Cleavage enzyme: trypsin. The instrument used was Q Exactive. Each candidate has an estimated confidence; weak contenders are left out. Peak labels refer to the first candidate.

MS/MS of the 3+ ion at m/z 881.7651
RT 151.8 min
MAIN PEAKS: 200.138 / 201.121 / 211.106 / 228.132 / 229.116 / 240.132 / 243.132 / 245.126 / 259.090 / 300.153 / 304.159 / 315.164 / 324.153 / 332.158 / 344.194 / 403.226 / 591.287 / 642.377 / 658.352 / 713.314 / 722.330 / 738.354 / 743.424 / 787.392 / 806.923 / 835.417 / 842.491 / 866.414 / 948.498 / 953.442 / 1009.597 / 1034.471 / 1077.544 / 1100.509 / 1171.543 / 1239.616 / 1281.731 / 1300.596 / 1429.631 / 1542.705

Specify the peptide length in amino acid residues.
23 residues.

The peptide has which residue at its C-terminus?
R, that is, arginine.

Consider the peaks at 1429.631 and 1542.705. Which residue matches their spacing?
They sit 113.074 apart, and that matches leucine or isoleucine (L/I) (residue mass 113.084).

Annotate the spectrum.
304.159 y2 +ER | 403.226 y3 +V | 591.287 y5 +GM | 738.354 y6 +F | 866.414 y7 +Q | 953.442 y8 +S | 1100.509 y9 +F | 1171.543 y10 +A | 1300.596 y11 +E | 1429.631 y12 +E | 1542.705 y13 +L | 228.132 b2 +NL | 315.164 b3 +S | 658.352 b6 +PFV | 1034.471 y18-NH3++ | 211.106 b2-NH3 | 200.138 a2 | 201.121 internal LS | 229.116 internal VE | 243.132 internal EL | 245.126 internal PF | 259.090 internal EE | 332.158 internal SPF | 344.194 internal PFV

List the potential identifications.
NLSPFVSNELLEEAFSQFGMVER - high

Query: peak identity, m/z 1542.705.
m/z 1542.705 = y13; the last 13 residues (LEEAFSQFGMVER), charge 1+.

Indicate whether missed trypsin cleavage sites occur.
The peptide contains none.

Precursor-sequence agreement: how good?
The calculated m/z comes out at 881.7635, for an error of +1.8 ppm.

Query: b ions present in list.
b2, b3 and b6.